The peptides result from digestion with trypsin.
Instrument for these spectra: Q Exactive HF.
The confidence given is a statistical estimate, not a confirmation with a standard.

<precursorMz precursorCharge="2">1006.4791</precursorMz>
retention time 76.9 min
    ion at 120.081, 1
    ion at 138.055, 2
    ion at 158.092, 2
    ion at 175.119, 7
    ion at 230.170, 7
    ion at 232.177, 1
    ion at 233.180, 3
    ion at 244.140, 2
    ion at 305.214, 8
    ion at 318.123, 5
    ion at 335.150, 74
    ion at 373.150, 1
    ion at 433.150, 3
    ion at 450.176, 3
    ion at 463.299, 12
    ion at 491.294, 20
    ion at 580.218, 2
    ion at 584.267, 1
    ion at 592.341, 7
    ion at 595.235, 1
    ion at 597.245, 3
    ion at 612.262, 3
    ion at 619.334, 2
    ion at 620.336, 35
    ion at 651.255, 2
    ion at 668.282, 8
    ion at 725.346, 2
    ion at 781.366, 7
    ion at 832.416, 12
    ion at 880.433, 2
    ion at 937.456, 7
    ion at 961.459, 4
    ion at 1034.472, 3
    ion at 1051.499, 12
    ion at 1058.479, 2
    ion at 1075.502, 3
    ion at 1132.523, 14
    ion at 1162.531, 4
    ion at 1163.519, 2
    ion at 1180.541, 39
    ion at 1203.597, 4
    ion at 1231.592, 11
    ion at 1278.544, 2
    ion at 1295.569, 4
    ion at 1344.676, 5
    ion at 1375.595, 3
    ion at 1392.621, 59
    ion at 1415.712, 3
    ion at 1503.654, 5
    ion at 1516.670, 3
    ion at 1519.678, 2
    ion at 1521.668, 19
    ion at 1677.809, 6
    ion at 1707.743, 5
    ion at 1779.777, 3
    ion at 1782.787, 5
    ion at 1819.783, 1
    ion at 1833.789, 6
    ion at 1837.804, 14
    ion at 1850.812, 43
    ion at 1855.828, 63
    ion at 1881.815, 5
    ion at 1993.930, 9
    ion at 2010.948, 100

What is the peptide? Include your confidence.
* [+304.2071]-WEPDENGVIAFDC[+57.0215]R - high

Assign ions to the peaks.
- y1, 175.119
- y2, 335.150
- y3, 450.176
- y4, 597.245
- y5, 668.282
- y6, 781.366
- y7, 880.433
- y8, 937.456
- y9, 1051.499
- y10, 1180.541
- y11, 1295.569
- y12, 1392.621
- y13, 1521.668
- b1, 491.294
- b2, 620.336
- b4, 832.416
- b5, 961.459
- b6, 1075.502
- b7, 1132.523
- b8, 1231.592
- b9, 1344.676
- b10, 1415.712
- b12, 1677.809
- y1-NH3, 158.092
- y2-NH3, 318.123
- y3-NH3, 433.150
- y4-NH3, 580.218
- y5-NH3, 651.255
- y9-NH3, 1034.472
- y10-H2O, 1162.531
- y10-NH3, 1163.519
- y11-NH3, 1278.544
- y12-NH3, 1375.595
- y13-H2O, 1503.654
- b6-NH3, 1058.479
- a1, 463.299
- a2, 592.341
- a8, 1203.597
- int PDENGV, 612.262
- immonium F, 120.081
- tag ion, 305.214

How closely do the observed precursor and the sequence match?
Referenced to the computed m/z of 1006.4788, the error is +0.3 ppm.

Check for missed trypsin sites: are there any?
Zero missed sites.

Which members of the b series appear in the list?
b1, b2, b4, b5, b6, b7, b8, b9, b10 and b12.